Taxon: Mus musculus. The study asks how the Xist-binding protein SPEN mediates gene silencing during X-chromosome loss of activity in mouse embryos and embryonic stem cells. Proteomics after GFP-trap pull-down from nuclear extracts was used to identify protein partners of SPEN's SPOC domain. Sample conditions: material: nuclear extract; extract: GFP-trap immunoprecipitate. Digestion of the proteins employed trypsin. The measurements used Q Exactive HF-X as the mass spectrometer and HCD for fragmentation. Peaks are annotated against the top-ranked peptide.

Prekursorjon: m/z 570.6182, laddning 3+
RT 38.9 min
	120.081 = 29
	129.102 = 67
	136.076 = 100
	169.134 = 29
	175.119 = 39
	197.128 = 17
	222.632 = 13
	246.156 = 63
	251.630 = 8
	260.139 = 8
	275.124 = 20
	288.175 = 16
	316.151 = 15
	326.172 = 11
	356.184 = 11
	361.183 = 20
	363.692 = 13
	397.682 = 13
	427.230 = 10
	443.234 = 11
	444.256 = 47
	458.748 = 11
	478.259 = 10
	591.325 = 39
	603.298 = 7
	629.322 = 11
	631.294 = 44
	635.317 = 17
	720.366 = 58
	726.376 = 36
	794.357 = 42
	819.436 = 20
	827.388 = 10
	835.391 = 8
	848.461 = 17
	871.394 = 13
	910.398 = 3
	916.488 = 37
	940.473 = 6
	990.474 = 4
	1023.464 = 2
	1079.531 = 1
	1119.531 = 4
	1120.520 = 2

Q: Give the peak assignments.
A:
| m/z | ion |
|---|---|
| 175.119 | y1+ |
| 444.256 | y4+ |
| 222.632 | y4++ |
| 591.325 | y5+ |
| 720.366 | y6+ |
| 819.436 | y7+ |
| 916.488 | y8+ |
| 458.748 | y8++ |
| 275.124 | b2+ |
| 251.630 | b4++ |
| 631.294 | b5+ |
| 316.151 | b5++ |
| 794.357 | b6+ |
| 397.682 | b6++ |
| 990.474 | b8+ |
| 1119.531 | b9+ |
| 427.230 | y4-NH3+ |
| 356.184 | b3-H2O+ |
| 603.298 | a5+ |
| 169.134 | internal PV-CO |
| 197.128 | internal PV |
| 326.172 | internal PVE |
| 120.081 | imm. F |
| 136.076 | imm. Y |

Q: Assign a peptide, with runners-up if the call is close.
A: HHVQEYPVEFPATR
Confidence: secure, 99%

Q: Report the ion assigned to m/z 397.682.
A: The peak at m/z 397.682 is the ion b6++, which here means the first 6 residues (HHVQEY), charge 2+.

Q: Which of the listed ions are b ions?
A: b2, b4, b5, b6, b8 and b9.

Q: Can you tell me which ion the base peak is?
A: m/z 136.076 is identified as imm. Y, representing the immonium ion of tyrosine.

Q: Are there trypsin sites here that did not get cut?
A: No missed sites.